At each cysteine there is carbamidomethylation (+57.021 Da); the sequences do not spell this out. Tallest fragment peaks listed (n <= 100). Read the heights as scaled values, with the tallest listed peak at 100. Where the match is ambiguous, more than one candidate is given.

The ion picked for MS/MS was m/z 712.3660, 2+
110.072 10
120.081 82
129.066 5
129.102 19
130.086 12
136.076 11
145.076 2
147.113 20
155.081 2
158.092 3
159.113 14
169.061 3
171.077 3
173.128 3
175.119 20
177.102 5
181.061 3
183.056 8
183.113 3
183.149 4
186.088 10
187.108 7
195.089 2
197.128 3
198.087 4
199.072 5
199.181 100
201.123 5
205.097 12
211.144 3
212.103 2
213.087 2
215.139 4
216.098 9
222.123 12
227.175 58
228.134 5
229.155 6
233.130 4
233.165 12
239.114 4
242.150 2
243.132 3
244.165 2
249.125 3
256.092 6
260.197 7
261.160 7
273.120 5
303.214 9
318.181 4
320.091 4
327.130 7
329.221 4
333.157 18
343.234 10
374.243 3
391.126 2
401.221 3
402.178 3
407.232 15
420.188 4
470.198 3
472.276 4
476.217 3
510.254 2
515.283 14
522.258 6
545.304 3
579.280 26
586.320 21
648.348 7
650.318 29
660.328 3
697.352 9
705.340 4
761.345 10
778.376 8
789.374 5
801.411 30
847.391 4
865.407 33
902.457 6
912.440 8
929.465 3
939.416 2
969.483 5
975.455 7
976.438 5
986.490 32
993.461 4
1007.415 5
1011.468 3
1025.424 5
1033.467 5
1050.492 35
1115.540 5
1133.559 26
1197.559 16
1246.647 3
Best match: LLFGQSQAGDM[Oxidation]LK (prob. 99%)
Modifications: oxidation on M11 | Share of listed intensity explained: 73% | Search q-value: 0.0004 | Stretches of unproven order: none
Peaks accounted for:
  120.081 imm F
  129.066 int(AG)
  129.102 y1-18
  130.086 y1-17
  147.113 y1
  158.092 int(GQ-28)
  177.102 int(FG-28)
  186.088 int(GQ)
  198.087 int(QS-18)
  199.181 a2
  205.097 int(FG)
  216.098 int(QS)
  227.175 b2
  233.165 int(LF-28)
  260.197 y2
  261.160 int(LF)
  273.120 int(GQS)
  318.181 int(LFG)
  320.091 int(GDM[Oxidation])
  333.157 int(FGQ)
  343.234 y3-64
  374.243 b3
  391.126 int(AGDM[Oxidation])
  407.232 y3
  420.188 int(FGQS)
  515.283 y5-64
  522.258 y4
  579.280 y5
  586.320 y6-64
  650.318 y6
  761.345 y7-17
  778.376 y7
  801.411 y8-64
  847.391 y8-18
  865.407 y8
  929.465 y9-64
  975.455 y9-18
  976.438 y9-17
  986.490 y10-64
  993.461 y9
  1033.467 y10-17
  1050.492 y10
  1133.559 y11-64
  1197.559 y11
  1246.647 y12-64

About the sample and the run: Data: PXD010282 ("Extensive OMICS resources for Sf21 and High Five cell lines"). The study's record names Spodoptera frugiperda and Trichoplusia ni. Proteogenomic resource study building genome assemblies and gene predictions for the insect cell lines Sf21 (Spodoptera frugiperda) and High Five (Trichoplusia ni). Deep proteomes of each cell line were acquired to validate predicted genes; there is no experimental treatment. The sample: strain: Sf21; material: cells; extract: tryptic peptides, high pH reversed-phase prefractionated; method: MaxQuant Andromeda peak list, HCD FTMS. The protease here was trypsin. Where isotope peaks gave a fragment's charge, it was converted to its singly charged m/z.